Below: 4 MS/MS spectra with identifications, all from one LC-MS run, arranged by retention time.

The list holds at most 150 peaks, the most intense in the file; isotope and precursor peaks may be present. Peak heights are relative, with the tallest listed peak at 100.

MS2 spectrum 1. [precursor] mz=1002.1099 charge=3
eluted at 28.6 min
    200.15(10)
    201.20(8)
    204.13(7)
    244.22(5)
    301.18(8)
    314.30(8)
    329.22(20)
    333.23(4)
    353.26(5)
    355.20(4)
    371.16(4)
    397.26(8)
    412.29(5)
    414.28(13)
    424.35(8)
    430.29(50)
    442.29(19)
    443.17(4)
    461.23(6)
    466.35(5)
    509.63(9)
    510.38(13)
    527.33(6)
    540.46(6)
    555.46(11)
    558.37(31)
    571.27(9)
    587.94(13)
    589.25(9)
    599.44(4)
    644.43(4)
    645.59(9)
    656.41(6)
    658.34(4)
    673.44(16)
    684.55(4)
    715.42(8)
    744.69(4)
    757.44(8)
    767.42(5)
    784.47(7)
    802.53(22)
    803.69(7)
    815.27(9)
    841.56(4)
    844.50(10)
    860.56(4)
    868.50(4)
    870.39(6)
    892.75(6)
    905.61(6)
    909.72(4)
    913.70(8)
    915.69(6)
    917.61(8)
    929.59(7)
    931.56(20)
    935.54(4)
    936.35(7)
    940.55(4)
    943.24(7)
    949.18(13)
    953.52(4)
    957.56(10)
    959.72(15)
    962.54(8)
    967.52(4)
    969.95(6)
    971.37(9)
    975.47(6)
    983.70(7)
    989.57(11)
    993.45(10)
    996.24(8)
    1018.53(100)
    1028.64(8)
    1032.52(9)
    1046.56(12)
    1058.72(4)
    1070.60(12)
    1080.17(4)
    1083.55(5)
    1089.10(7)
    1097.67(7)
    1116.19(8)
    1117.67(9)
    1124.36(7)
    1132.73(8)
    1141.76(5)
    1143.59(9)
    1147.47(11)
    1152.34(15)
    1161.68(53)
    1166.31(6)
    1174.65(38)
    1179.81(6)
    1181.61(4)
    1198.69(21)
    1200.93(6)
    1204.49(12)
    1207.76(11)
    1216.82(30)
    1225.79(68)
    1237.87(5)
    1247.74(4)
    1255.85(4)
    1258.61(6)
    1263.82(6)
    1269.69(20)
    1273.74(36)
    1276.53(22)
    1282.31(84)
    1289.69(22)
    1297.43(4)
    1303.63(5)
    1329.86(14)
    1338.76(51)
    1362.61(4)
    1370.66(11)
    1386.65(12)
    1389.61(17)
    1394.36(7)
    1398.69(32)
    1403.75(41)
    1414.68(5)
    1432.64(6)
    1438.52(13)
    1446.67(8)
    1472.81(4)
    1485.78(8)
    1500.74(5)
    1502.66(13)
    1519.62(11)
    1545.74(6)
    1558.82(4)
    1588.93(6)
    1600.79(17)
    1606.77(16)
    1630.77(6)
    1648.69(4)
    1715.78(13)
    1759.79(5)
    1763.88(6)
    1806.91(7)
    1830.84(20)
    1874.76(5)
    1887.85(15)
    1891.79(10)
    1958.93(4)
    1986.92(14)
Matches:
#1 GAAELIEGAREDAEGDDEGVSEEDKPEGK selected as M+2 (0.90)
Backbone bonds with an ion: 19 of 28
Observed mass: 3003.308 Da (M+2 peak)
Residues the ladder does not order: G1-A3, G8-E11, D12-A13, E14-G15, G28-K29
Assigned peaks: 200.15 b3, 204.13 y2, 301.18 a4, 329.22 b4, 333.23 y3, 412.29 y4-H2O, 414.28 a5, 424.35 b5-H2O, 430.29 y4, 442.29 b5, 443.17 b5 isotope, 466.35 y8 2+, 555.46 b6, 558.37 y5, 587.94 y11 2+, 673.44 y6, 684.55 b7, 767.42 y14 2+, 802.53 y7, 803.69 y7 isotope, 860.56 y16 2+, 931.56 y8, 940.55 a10, 1018.53 y9, 1097.67 b11, 1117.67 y10, 1174.65 y11, 1303.63 y12, 1887.85 y18-H2O

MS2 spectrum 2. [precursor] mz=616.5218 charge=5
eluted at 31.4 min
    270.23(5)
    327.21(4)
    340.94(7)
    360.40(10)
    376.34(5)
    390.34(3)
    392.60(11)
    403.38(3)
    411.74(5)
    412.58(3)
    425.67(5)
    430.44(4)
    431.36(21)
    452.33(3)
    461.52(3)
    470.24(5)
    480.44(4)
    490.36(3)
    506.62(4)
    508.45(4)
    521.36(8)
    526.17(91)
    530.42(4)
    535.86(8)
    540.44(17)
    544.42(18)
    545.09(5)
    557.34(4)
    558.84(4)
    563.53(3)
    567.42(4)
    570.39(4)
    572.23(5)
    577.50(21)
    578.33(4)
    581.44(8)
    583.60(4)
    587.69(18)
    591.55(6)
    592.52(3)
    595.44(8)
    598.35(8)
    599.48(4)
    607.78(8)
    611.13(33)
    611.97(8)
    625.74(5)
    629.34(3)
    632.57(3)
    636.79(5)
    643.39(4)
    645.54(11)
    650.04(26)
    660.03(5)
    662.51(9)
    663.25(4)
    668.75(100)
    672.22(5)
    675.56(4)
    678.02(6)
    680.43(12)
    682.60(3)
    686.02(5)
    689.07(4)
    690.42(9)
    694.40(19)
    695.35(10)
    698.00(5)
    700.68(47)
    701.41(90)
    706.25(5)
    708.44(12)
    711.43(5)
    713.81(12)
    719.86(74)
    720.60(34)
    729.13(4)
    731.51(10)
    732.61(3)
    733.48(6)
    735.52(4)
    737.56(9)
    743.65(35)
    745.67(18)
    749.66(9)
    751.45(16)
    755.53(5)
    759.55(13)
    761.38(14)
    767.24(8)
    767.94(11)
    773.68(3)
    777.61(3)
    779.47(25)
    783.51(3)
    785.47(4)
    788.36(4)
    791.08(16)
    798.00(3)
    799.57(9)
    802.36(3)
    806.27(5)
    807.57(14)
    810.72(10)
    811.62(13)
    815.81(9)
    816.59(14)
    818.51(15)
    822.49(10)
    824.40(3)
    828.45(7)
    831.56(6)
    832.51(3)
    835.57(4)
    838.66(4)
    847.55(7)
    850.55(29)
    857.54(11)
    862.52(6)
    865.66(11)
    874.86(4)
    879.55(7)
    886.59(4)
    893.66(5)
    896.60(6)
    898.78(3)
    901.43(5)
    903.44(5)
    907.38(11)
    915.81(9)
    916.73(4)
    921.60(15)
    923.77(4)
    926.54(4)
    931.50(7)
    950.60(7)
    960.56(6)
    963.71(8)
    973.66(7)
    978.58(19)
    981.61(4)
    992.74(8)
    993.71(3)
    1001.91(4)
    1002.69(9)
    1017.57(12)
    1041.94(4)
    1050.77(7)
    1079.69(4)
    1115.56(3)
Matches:
#1 VGLTHSIAAAGPGDTVLLDDGRIEC[+57.0215]RVER selected as M+1 (0.99)
Backbone bonds with an ion: 14 of 28
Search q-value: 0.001
Observed mass: 3077.573 Da (M+1 peak)
Residues the ladder does not order: V1-L3, T4-S6, G13-D14, V16-L17, L18-D19, D20-E24, C25-R26, V27-R29
Assigned peaks: 270.23 b3, 360.40 y5 2+, 403.38 y3, 595.44 b6, 611.13 y15 3+, 645.54 y10 2+, 668.75 y17 3+, 680.43 a7, 690.42 b7-H2O, 700.68 y18 3+ or b22-H2O 3+, 708.44 b7, 719.86 y19 3+, 743.65 y20 3+, 759.55 y12 2+, 779.47 b8, 822.49 a9 or y23-H2O 3+, 850.55 b9, 865.66 y14 2+, 921.60 b10, 978.58 b11

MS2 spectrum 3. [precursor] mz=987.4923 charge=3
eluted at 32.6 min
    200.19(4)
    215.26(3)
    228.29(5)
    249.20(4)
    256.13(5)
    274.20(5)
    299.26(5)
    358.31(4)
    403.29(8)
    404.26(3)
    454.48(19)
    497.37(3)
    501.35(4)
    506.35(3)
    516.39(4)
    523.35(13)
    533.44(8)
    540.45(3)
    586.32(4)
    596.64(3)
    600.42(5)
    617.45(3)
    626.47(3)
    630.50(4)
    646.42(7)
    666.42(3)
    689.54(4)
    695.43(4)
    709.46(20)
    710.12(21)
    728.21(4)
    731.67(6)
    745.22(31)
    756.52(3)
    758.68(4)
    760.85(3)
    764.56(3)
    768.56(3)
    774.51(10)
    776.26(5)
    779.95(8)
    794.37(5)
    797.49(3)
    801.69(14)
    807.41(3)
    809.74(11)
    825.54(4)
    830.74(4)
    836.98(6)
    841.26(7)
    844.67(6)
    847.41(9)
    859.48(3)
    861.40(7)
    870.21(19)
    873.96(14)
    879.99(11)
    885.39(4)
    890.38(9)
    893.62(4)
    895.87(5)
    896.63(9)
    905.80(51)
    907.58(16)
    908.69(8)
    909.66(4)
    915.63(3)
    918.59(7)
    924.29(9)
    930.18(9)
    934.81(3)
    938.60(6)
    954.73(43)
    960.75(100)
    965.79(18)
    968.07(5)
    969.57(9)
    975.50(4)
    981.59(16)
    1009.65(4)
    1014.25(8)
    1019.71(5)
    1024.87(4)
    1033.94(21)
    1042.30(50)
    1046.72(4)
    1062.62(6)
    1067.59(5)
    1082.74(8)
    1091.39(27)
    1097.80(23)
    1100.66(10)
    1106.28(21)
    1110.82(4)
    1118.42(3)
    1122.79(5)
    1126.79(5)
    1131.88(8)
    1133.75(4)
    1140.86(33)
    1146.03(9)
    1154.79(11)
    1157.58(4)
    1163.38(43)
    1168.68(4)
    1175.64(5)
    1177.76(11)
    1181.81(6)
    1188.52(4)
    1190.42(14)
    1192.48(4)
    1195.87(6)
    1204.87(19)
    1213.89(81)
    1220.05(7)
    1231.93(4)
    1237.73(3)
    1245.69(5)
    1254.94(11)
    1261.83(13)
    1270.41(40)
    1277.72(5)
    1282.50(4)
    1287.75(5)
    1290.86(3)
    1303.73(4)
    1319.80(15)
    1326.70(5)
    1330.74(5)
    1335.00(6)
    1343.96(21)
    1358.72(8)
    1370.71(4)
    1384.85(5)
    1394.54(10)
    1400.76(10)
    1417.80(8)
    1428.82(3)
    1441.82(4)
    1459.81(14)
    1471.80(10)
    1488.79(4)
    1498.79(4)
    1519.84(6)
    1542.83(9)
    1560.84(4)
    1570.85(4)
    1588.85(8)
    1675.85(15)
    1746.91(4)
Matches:
#1 TATFLTNQGTDAHLAPGAIGDLRDGAGYR selected as M+1 (0.95)
Backbone bonds with an ion: 17 of 28
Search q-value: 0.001
Observed mass: 2959.455 Da (M+1 peak)
Residues the ladder does not order: T1-A2, G9-D11, P16-A18, I19-G20, R23-D24, G25-R29
Assigned peaks: 256.13 b3-H2O, 274.20 b3, 403.29 b4-H2O, 454.48 y8 2+, 523.35 y5, 709.46 y14 2+, 745.22 y15 2+, 794.37 y7, 801.69 y16 2+, 809.74 y24 3+, 847.41 y25 3+, 859.48 b8-H2O, 870.21 y17 2+, 890.38 y8-NH3 or y26-H2O 3+, 905.80 y18 2+, 907.58 y8, 908.69 y8 isotope, 930.18 y27 3+, 960.75 b20-H2O 2+, 969.57 b20 2+, 1042.30 y21 2+, 1106.28 y22 2+, 1163.38 y23 2+, 1192.48 y11, 1213.89 y24 2+, 1270.41 y25 2+, 1343.96 y26 2+, 1358.72 b13, 1394.54 y27 2+, 1417.80 y14, 1471.80 b14, 1488.79 y15, 1542.83 b15

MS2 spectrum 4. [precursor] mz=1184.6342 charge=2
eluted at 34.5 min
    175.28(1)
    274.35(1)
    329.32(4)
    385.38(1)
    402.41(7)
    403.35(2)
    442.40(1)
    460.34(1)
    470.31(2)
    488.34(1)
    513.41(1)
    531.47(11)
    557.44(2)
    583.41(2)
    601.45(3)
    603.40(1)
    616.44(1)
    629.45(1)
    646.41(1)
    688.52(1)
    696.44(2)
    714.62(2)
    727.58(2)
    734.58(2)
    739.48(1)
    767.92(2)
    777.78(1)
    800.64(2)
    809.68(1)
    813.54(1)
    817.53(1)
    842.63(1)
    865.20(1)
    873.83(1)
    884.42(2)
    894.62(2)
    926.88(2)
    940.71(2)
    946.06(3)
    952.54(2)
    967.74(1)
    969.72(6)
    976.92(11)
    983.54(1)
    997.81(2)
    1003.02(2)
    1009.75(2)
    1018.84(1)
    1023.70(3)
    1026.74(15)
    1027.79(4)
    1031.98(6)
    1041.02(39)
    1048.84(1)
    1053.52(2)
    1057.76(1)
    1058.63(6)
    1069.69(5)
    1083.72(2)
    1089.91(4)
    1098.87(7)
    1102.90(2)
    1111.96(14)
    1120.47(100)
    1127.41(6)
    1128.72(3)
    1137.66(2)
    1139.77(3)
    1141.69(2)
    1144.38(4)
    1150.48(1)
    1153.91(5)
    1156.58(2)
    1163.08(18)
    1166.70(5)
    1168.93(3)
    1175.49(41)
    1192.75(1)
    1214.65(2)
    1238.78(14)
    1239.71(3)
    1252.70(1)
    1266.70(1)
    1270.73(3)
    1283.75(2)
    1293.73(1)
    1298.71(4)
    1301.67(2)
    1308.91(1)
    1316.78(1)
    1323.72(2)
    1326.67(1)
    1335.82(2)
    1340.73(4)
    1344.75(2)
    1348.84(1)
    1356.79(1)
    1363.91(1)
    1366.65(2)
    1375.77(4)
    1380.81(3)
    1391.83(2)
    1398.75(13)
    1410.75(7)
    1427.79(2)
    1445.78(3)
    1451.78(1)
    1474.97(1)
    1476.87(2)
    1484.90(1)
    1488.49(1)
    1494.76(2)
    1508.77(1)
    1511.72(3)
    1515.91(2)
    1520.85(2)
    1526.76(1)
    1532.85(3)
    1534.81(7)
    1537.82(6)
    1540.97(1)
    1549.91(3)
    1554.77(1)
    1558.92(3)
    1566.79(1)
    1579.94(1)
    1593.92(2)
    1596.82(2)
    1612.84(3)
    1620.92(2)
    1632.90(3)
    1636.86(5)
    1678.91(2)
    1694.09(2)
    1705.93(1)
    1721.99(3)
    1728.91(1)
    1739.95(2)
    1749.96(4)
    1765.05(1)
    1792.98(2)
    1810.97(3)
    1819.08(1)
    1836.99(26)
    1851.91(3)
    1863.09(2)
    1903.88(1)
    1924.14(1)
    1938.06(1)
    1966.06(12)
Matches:
#1 TADSLLLVRPDYTIYDEVRK selected as M+1 (0.99)
Backbone bonds with an ion: 10 of 19
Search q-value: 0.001
Observed mass: 2367.254 Da (M+1 peak)
Residues the ladder does not order: T1-D3, S4-L6, V8-R9, P10-Y12, V18-K20
Assigned peaks: 402.41 y3, 403.35 y3 isotope, 531.47 y4, 583.41 b6-H2O, 601.45 b6, 714.62 b7, 969.72 b9, 1023.70 y8, 1041.02 y17 2+, 1175.49 prec-H2O 2+, 1283.75 y10-H2O, 1380.81 y11-H2O, 1398.75 y11, 1427.79 b13-H2O, 1445.78 b13, 1537.82 y12-NH3, 1558.92 b14, 1636.86 y13-NH3, 1721.99 b15, 1749.96 y14-NH3, 1836.99 b16, 1966.06 b17

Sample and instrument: Recorded for this sample: run type: fraction series; organism: Candidatus Nanohaloarchaeum antarcticus with Halorubrum lacusprofundi (enrichment co-culture); material: cells (whole cell protein extract); extract: SDS-PAGE gel slice, in-gel trypsin digest; fraction: gel slice 52-95 kDa. Peptides were generated by digestion with trypsin. Spectra from Orbitrap Fusion Lumos. Fragments were measured at unit resolution, so match them within 0.5 m/z.